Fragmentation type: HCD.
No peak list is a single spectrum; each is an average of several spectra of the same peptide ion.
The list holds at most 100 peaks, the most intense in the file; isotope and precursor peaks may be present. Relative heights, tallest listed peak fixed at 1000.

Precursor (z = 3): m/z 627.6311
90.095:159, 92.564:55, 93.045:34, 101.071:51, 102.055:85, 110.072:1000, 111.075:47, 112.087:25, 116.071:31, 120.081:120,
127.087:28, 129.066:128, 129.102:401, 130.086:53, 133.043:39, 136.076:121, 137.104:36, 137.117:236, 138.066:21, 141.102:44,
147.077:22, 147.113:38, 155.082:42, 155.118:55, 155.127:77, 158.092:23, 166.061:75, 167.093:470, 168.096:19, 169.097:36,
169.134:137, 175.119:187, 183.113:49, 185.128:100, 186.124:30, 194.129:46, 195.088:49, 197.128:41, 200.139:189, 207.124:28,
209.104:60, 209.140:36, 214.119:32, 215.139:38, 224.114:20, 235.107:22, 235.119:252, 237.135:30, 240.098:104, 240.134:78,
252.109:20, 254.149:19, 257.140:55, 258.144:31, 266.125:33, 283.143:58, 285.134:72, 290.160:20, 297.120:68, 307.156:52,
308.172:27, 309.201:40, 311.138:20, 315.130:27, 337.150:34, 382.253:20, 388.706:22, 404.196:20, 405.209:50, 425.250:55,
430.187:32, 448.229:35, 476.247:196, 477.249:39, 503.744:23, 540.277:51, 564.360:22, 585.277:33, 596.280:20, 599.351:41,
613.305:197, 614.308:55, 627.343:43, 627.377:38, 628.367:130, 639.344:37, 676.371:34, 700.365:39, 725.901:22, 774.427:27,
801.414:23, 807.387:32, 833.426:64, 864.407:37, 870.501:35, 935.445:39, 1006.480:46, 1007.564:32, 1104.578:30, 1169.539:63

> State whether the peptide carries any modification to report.
Yes, the peptide is modified: carbamidomethylation on H11.

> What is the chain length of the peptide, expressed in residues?
Its length is 16 residues.

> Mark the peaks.
- 175.119: y1
- 405.209: y3
- 476.247: y4
- 613.305: y5
- 307.156: y5(2+)
- 807.387: y6
- 404.196: y6(2+)
- 864.407: y7
- 935.445: y8
- 1006.480: y9
- 503.744: y9(2+)
- 1169.539: y10
- 585.277: y10(2+)
- 315.130: b3
- 283.143: b5(2+)
- 158.092: y1-17
- 596.280: y5-17
- 240.098: b2-18
- 297.120: b3-18
- 102.055: a1
- 308.172: int. GLH
- 101.071: immonium Q
- 110.072: immonium H
- 112.087: immonium R-17
- 120.081: immonium F
- 136.076: immonium Y
- 111.075: immonium H+i
- 477.249: y4+i
- 614.308: y5+i

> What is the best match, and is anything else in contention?
EQGLHFYAAGH[Carbamidomethyl]HATER
Estimated confidence: 99%

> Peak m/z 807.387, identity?
Ion: y6. m/z: 807.387. Corresponds to the last 6 residues (HHATER), charge 1+.